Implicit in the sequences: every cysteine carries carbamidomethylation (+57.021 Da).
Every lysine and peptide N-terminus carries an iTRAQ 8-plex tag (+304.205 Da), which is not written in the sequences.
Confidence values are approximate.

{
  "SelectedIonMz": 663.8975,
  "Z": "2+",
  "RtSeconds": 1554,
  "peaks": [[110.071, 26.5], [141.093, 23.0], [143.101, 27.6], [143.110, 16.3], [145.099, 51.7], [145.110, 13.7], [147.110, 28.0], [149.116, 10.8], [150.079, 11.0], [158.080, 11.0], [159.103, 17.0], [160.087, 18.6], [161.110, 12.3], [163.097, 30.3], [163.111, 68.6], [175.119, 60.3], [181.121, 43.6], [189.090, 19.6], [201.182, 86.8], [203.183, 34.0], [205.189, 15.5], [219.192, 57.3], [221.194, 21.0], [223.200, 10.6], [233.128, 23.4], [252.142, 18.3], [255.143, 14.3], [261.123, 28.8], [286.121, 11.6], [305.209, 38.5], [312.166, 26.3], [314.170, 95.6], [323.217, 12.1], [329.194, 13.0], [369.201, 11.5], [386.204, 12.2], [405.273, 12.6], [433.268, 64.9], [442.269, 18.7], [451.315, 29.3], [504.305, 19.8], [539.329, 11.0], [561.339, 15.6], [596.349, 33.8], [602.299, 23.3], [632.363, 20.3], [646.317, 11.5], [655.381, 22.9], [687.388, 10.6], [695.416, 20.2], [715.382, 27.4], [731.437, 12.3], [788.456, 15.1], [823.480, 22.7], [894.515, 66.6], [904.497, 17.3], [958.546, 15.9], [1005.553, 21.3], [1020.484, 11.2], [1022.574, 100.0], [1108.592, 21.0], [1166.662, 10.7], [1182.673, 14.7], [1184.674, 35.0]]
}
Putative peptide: QAQVGPIGPR, almost certain, 99%
Formula: C51[13C]7H99N18[15N]O16
Monoisotopic mass: 1325.7722 Da
Error: +6.2 ppm
Share of listed intensity explained: 26%
From protein: Fibril-forming collagen alpha chain-like (C7M84_006818, A0A423TE44)
Neutral mass: 1325.780 Da
Cleavage: one end was not made by the enzyme
Order not fixed by the main ion series: G8-P9
Assignments: {"y1": 175.119, "y2-NH3": 255.143, "y3-NH3": 312.166, "y3": 329.194, "a1": 405.273, "b1": 433.268, "y4": 442.269, "b2": 504.305, "y5": 539.329, "y6": 596.349, "b3": 632.363, "prec-NH3²⁺": 655.381, "y7": 695.416, "b4": 731.437, "b5": 788.456, "y8": 823.480, "y9": 894.515}

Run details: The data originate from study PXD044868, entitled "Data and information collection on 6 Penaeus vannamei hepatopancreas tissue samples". The sample derives from Penaeus vannamei. Recorded for this sample: material: hepatopancreas; treatment: white spot syndrome virus infection; time: 12 h post infection. The digesting enzyme was trypsin. What were the spectra measured on? Q Exactive HF.